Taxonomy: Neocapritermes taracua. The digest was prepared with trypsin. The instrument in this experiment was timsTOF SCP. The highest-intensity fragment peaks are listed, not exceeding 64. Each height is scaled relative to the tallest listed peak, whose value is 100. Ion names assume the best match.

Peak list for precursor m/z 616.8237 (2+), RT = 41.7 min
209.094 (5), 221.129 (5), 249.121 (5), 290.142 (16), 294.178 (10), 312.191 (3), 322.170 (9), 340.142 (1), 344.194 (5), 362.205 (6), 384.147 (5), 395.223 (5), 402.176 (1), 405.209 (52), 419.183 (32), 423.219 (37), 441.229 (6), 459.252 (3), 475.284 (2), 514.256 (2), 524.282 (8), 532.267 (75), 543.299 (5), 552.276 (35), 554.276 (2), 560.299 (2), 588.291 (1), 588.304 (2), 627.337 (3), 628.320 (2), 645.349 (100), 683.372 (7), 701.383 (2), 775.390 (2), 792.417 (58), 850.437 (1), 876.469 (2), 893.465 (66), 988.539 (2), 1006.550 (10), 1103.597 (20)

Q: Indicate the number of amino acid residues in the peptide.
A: The peptide has 10 residues.

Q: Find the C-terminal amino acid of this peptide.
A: Arginine, written R.

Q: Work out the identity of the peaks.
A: [(290.142, "y2 +DR"), (419.183, "y3 +E"), (532.267, "y4 +L"), (645.349, "y5 +L"), (792.417, "y6 +F"), (893.465, "y7 +T"), (1006.550, "y8 +I"), (1103.597, "y9 +P"), (441.229, "b4"), (588.291, "b5 +F"), (701.383, "b6 +L"), (514.256, "y4-H2O"), (627.337, "y5-H2O"), (628.320, "y5-NH3"), (775.390, "y6-NH3"), (988.539, "y8-H2O"), (543.299, "y9-H2O++"), (322.170, "b3-H2O"), (423.219, "b4-H2O"), (683.372, "b6-H2O"), (312.191, "a3"), (560.299, "a5"), (249.121, "int TF"), (344.194, "int ITF-H2O"), (362.205, "int ITF"), (459.252, "int PITF"), (475.284, "int ITFL")]

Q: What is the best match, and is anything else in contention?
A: EPITFLLEDR
Probability: 99%